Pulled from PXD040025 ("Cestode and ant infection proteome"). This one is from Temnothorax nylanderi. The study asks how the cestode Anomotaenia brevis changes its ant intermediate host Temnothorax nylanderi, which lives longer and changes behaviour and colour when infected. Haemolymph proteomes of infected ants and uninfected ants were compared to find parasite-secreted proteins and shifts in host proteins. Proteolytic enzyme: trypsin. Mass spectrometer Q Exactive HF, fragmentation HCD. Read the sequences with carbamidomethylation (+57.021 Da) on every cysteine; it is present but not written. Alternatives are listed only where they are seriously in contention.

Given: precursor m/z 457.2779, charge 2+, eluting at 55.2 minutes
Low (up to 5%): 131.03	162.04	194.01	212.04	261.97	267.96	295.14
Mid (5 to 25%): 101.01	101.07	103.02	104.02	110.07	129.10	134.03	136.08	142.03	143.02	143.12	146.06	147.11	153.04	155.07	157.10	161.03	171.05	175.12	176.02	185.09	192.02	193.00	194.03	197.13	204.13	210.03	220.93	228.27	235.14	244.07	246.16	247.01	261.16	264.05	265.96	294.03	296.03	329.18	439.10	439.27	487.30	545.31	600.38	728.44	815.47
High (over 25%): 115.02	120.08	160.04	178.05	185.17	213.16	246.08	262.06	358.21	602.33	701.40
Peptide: LVVGGIEAR
Posterior probability: 0.99
Also possible: n/a
Mods: none
Formula: C40H72N12O12
Precursor neutral mass: 912.541 Da
Order not fixed by the main ion series: L1-V2, G5-E7
Peak annotations: 175.12 -> y1 | 185.17 -> a2 | 213.16 -> b2 | 246.16 -> y2 | 545.31 -> y5 | 602.33 -> y6 | 701.40 -> y7